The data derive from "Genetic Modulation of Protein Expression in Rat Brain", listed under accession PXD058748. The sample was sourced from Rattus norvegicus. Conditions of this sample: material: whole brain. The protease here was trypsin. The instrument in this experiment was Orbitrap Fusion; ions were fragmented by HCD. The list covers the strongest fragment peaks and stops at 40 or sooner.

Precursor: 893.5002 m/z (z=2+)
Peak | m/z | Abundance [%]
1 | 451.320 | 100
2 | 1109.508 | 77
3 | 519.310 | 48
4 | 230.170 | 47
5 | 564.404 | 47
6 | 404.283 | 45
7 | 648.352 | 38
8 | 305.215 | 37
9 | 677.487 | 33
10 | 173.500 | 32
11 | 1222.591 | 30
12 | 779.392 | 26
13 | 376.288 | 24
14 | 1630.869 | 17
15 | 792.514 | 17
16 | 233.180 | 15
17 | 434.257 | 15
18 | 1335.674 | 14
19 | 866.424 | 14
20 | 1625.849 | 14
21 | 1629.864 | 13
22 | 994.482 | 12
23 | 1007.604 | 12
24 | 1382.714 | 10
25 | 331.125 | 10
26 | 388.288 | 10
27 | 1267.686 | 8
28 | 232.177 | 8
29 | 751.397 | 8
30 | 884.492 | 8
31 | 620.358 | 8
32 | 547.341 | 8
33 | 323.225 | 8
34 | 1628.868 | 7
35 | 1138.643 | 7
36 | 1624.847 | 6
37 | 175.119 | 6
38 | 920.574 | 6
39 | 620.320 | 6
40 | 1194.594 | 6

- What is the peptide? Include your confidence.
  (tmtpro)-VDEMSQDIIK(tmtpro) [confident, 99%]

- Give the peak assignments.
  451.32 -> y1, 1109.51 -> b7, 519.31 -> b2, 564.40 -> y2, 404.28 -> b1, 648.35 -> b3, 305.22 -> cleaved tag, 677.49 -> y3, 1222.59 -> b8, 779.39 -> b4, 376.29 -> a1, 792.51 -> y4, 1335.67 -> b9, 866.42 -> b5, 994.48 -> b6, 1007.60 -> y6, 1382.71 -> y9, 331.13 -> SQD internal, 1267.69 -> y8, 751.40 -> a4, 884.49 -> precursor-H2O(2+), 620.36 -> a3, 1138.64 -> y7, 920.57 -> y5, 1194.59 -> a8

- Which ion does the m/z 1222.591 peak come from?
  m/z 1222.591 is identified as b8, representing the first 8 residues (VDEMSQDI), charge 1+.

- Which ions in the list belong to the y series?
  y1, y2, y3, y4, y5, y6, y7, y8 and y9.

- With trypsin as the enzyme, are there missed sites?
  Missed sites: 0.